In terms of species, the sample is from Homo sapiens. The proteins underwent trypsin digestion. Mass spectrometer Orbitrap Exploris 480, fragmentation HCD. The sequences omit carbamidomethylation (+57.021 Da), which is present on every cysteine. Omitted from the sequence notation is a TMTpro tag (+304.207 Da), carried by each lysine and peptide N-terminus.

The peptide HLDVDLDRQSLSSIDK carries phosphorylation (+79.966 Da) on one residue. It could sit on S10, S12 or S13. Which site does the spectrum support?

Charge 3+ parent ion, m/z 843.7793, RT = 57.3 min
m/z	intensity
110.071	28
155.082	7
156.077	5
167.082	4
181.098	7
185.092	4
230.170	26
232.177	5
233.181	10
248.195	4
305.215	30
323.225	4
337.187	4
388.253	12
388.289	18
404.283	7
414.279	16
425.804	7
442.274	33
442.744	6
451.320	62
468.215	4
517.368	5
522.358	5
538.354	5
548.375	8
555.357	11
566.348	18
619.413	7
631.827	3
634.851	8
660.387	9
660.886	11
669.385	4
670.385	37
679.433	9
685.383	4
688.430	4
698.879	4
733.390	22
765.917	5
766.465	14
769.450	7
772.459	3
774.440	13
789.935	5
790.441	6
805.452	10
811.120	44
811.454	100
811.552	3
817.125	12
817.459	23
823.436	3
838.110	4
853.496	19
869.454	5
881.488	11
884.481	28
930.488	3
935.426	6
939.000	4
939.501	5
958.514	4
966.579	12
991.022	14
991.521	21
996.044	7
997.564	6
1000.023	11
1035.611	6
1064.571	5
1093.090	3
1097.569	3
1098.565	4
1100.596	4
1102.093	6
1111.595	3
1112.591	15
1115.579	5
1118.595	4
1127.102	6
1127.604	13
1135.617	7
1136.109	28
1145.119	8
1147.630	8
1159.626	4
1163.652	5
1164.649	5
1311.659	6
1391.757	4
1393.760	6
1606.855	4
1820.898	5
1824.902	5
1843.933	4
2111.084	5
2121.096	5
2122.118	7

Supporting ion data: y5 at 853.496 and y6 at 966.579. Fit: S10, not S12. S10 fits y4 at 766.465, y5 at 853.496 and y6 at 966.579; the alternative, S13, fails to. Result: site S10, HLDVDLDRQS[Phospho]LSSIDK.

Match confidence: secure
Fragment matches:
  451.320 y1
  566.348 y2
  679.433 y3
  766.465 y4
  853.496 y5
  966.579 y6
  823.436 y11^2
  442.274 b1
  555.357 b2
  670.385 b3
  769.450 b4
  884.481 b5
  442.744 b5^2
  997.564 b6
  1112.591 b7
  634.851 b8^2
  698.879 b9^2
  1035.611 y7-H3PO4
  1163.652 y8-H3PO4
  660.387 y9-H3PO4^2
  774.440 y11-H3PO4^2
  881.488 y13-H3PO4^2
  939.000 y14-H3PO4^2
  733.390 b10-H3PO4^2
  789.935 b11-H3PO4^2
  991.022 b15-H3PO4^2
  414.279 a1
  811.120 p-H3PO4^3
  838.110 p-NH3^3
  110.071 H immonium
  305.215 whole tag
  660.886 y9-H3PO4^2 iso1
  790.441 b11-H3PO4^2 iso1
  811.454 p-H3PO4^3 iso1
  939.501 y14-H3PO4^2 iso1
  991.521 b15-H3PO4^2 iso1
  1164.649 y8-H3PO4 iso1